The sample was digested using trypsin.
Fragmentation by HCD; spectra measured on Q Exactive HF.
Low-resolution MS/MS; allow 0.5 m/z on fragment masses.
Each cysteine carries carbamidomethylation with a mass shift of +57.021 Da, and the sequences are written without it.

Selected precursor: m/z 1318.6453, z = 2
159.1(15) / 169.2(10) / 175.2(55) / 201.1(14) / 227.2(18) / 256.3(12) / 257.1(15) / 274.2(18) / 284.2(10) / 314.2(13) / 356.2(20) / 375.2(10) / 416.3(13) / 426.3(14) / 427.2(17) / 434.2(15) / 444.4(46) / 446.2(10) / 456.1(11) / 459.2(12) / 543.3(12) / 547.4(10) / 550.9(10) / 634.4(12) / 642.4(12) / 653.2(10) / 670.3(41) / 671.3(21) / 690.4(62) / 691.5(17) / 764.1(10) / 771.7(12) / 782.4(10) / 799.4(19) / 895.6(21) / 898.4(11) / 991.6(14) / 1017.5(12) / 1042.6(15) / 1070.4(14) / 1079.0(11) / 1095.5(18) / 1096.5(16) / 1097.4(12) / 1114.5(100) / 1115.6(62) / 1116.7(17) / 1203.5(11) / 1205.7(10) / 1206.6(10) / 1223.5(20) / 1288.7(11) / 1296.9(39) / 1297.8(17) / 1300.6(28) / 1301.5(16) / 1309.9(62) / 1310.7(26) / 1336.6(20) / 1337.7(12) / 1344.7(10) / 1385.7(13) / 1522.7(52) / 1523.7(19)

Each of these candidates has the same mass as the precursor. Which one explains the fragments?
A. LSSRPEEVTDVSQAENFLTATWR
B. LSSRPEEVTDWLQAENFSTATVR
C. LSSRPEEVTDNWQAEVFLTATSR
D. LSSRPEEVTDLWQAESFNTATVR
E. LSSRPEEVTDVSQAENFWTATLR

B: LSSRPEEVTDWLQAENFSTATVR.

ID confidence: very strong
Assigned peaks:
159.1  immonium W
175.2  y1
201.1  b2
256.3  y2-H2O
257.1  y2-NH3
274.2  y2
375.2  y3
416.3  a4
426.3  b4-H2O
427.2  b4-NH3
444.4  b4
446.2  y4
547.4  y5
634.4  y6
642.4  a6
653.2  b6-NH3
670.3  b6
671.3  b6 iso1
782.4  b7-NH3
799.4  b7
895.6  y8
898.4  b8
1095.5  y10
1114.5  b10
1115.6  b10 iso1
1223.5  y11
1300.6  b11
1301.5  b11 iso1
1309.9  prec-H2O++
1336.6  y12
1337.7  y12 iso1
1385.7  a12
1522.7  y13
1523.7  y13 iso1